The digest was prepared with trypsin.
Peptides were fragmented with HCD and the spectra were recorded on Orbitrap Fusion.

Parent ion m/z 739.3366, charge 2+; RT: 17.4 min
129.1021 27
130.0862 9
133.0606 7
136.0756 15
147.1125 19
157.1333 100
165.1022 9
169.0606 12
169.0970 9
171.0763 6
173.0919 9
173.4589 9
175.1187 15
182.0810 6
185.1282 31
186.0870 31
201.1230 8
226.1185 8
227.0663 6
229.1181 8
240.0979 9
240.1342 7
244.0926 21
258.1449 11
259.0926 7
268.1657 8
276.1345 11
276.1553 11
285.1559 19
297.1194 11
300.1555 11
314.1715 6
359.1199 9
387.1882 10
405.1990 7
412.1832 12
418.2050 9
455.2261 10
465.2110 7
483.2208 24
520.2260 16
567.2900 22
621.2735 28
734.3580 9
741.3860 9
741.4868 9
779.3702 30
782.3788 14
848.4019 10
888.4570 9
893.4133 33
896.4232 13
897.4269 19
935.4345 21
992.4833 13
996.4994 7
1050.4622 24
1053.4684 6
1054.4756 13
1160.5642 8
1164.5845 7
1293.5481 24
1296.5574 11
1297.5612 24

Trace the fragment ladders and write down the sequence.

At charge 2+, a precursor m/z of 739.3366 gives a neutral mass of 1476.659 Da.

y ions in order from the C-terminus, measured from water plus a proton (19.018):
y1 147.1125: +128.0947 = K
y2 276.1553: +129.0428 = E
y3 405.1990: +129.0437 = E
y4 520.2260: +115.0270 = D
y5 621.2735: +101.0475 = T
y6 734.3580: +113.0845 = L/I
y7 848.4019: +114.0439 = N
y8 935.4345: +87.0326 = S
y9 1050.4622: +115.0277 = D
y11 1293.5481: +243.0859 = a gap, perhaps D + Q, or E + N, or G + W
Beyond the last y ion, up to the whole peptide (MH+): 184.12 = a gap, perhaps A + L/I

b series (read from the N-terminus; start 1.007, a proton):
b2 185.1282: +184.1209 = a gap, perhaps A + L/I
b3 300.1555: +115.0273 = D

From b 300.1555, y 1050.4622 and the neutral mass: 128.06 = Q

Putting the steps together: [184.1209 Da]DQDSNLTDEEK. This is not a full sequence. L is written for L/I.

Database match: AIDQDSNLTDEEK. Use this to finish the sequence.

AI accounts for the 184.1209 gap (calc. 184.121).
The peptide's calculated mass is 1476.658 Da.

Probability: 99%
Fragment ions: y1 at 147.1125, y2 at 276.1553, y3 at 405.1990, y4 at 520.2260, y5 at 621.2735, y6 at 734.3580, y7 at 848.4019, y8 at 935.4345, y9 at 1050.4622, y11 at 1293.5481, b2 at 185.1282, b3 at 300.1555, y1-18 at 129.1021, y1-17 at 130.0862, y2-18 at 258.1449, y3-18 at 387.1882, a2 at 157.1333, int DQD at 359.1199